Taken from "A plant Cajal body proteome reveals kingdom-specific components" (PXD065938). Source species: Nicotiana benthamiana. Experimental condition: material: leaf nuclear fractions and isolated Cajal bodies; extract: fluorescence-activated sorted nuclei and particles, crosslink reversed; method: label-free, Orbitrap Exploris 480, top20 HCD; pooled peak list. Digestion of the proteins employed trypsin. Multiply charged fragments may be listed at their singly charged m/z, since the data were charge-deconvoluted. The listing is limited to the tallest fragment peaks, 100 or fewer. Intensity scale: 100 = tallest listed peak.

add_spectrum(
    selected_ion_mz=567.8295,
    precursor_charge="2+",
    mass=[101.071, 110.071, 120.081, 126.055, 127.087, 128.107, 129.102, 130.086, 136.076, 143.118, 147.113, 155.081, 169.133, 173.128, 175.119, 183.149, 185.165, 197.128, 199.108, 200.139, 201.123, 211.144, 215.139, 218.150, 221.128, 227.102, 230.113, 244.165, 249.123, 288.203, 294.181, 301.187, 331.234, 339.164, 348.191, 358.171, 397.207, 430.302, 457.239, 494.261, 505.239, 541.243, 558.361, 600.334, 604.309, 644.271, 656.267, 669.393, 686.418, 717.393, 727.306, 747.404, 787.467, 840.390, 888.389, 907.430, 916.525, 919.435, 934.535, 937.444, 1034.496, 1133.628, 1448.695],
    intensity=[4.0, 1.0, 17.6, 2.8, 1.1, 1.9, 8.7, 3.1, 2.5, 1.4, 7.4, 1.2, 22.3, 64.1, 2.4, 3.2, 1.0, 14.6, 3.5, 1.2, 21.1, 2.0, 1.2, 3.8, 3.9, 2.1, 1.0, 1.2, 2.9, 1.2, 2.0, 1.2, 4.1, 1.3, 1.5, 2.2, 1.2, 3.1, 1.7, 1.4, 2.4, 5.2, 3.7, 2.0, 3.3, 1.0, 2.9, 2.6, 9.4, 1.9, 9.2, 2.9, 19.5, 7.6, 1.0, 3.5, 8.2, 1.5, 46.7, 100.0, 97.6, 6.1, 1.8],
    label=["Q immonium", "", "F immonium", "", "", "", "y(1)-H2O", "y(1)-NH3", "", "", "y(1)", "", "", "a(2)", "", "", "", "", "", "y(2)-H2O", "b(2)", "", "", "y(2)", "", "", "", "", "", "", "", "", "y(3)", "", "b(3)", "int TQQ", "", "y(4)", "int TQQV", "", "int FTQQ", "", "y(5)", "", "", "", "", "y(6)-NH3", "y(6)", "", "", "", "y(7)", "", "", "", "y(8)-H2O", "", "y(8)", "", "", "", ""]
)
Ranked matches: {"TVFTQQVLAK": 0.99}
Modified residues: none
Chemical formula: C52H87N13O15
Calculated mass: 1133.6445 Da
Mass error: -0.0 ppm
Share of listed intensity explained: 42%
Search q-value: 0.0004
Order taken from the database: T1-V2